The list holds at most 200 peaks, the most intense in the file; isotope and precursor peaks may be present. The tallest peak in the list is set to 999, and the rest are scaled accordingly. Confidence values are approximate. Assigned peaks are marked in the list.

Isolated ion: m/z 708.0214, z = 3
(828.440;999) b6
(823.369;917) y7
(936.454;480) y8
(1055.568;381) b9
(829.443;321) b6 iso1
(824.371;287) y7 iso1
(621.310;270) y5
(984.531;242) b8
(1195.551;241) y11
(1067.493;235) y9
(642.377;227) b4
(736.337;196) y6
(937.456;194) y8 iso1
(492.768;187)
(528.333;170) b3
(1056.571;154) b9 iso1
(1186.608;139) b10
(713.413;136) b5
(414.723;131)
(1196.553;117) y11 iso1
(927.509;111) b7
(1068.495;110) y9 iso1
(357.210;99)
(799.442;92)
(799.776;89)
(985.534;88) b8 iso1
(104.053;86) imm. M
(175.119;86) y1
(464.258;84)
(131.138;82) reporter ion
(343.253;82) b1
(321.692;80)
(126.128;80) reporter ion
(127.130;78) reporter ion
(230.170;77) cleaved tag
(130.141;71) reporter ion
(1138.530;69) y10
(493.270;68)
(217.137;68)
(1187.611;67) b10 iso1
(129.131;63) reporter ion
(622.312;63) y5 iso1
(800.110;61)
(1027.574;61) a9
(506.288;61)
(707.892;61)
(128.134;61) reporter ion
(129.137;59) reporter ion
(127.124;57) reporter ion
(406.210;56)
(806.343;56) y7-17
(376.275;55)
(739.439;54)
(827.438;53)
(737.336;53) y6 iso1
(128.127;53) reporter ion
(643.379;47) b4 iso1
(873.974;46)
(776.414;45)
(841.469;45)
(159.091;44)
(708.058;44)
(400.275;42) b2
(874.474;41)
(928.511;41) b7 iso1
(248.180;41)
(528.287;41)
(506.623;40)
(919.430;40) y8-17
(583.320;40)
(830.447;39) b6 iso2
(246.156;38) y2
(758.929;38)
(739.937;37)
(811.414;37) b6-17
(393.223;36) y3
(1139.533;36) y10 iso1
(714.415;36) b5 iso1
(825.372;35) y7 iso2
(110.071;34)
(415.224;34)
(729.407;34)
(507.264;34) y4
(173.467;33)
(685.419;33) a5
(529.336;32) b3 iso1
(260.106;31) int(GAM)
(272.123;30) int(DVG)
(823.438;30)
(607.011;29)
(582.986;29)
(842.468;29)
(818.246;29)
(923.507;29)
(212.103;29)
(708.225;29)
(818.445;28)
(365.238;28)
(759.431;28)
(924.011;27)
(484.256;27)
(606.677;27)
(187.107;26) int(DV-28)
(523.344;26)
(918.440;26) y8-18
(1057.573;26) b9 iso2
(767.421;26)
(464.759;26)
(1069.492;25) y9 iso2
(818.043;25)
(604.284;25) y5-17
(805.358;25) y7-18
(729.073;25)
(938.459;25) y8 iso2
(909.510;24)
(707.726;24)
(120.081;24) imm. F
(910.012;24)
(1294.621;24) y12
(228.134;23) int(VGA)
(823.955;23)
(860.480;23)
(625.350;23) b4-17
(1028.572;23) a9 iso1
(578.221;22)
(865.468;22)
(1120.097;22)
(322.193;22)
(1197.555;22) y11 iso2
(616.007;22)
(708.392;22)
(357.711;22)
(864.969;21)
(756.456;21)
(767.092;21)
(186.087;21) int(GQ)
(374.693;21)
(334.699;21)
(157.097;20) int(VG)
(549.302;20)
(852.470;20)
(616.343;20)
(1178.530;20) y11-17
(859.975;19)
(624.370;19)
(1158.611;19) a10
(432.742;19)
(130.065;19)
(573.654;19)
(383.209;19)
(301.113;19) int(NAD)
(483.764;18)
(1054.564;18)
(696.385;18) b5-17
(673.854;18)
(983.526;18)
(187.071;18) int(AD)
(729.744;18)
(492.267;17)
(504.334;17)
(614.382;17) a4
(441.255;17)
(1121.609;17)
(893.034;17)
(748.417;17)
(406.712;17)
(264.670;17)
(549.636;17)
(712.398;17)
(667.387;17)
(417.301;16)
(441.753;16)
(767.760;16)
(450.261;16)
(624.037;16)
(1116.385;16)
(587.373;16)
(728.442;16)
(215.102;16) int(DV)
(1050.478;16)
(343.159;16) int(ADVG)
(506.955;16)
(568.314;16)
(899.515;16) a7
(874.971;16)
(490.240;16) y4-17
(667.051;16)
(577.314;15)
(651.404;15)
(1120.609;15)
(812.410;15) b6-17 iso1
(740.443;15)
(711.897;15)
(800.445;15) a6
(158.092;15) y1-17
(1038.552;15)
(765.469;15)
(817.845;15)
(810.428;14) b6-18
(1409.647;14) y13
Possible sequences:
1) [TMT6plex]-LGQNADVGAMISDNNFAR 99%
Theoretical neutral mass: 2121.0476 Da
Error: -2.5 ppm
Share of listed intensity explained: 70%
Cleavages seen: 17 of 17
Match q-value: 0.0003
From protein: aldehyde dehydrogenase (NAD(+)) (CTHT_0012800, G0S195)
Protein's organism: Chaetomium thermophilum
Measured neutral mass: 2121.042 Da

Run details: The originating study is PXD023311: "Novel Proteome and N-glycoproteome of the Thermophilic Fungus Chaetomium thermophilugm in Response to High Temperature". The biological material was derived from Thermochaetoides thermophila. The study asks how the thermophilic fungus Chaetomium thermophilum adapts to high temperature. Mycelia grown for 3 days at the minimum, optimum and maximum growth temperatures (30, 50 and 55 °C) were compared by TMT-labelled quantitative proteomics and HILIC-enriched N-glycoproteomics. Recorded for this sample: strain: CGMCC 3.17990; material: mycelium; medium: CCM medium; time: 3 days growth; temperature: 30, 50 and 55 °C mixed in one TMT set; fraction: 4. The proteins had been digested by trypsin. The instrument was Q Exactive Plus, and the fragmentation method was HCD.